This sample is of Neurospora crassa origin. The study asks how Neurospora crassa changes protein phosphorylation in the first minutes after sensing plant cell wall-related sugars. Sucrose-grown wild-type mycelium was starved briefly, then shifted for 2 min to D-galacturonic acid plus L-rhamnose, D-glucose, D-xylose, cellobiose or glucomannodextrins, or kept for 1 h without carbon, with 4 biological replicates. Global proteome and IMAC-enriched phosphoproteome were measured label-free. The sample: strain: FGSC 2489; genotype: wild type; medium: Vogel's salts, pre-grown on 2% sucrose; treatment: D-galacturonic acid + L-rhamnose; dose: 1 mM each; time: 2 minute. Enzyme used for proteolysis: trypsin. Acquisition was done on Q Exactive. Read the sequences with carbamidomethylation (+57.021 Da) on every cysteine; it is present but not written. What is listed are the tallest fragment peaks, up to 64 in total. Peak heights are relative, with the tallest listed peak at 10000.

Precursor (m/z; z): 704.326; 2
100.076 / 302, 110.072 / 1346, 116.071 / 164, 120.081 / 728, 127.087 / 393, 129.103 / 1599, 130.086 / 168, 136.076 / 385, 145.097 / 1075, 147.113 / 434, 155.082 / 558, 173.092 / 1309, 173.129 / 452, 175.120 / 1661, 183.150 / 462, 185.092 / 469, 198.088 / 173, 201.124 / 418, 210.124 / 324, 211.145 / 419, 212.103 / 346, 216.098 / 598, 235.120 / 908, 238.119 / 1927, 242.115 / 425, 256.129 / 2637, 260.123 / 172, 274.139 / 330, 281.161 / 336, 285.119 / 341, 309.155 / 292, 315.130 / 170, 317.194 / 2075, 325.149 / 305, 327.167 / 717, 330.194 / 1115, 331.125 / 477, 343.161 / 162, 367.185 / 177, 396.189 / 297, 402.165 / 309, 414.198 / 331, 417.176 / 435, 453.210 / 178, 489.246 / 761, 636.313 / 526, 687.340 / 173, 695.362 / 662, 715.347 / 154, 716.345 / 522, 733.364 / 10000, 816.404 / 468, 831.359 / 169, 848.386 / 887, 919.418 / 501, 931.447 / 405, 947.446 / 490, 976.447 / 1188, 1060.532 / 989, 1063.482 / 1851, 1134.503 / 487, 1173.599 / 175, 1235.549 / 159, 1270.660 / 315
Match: ATTASGADPFGDAAR
Est. probability: 0.99
Chemical formula: C58H90N18O23 | Calculated mass: 1406.6426 Da | Share of listed intensity explained: 64% | Backbone bonds with an ion: 10 of 14 | Protein match: Dolichyl-phosphate-mannose--protein mannosyltransferase (NCU01648, Q1K4Z4) | Taxon: Neurospora crassa | Measured neutral mass: 1406.637 Da
Peak assignments: immonium F (120.08), a2 (145.10), b2-H2O (155.08), b2 (173.09), y1 (175.12), int ASG-H2O (198.09), int ASG (216.10), int TAS-H2O (242.12), b3-H2O (256.13), int TAS (260.12), b3 (274.14), int GDAA (315.13), y3 (317.19), b4-H2O (327.17), int SGAD (331.13), y7^2 (367.19), b5-H2O (414.20), int DPFG (417.18), y5 (489.25), y6 (636.31), y7-H2O (715.35), y7-NH3 (716.35), y7 (733.36), y8-NH3 (831.36), y8 (848.39), b10 (919.42), b11 (976.45), y11 (1063.48), y12 (1134.50), y13 (1235.55)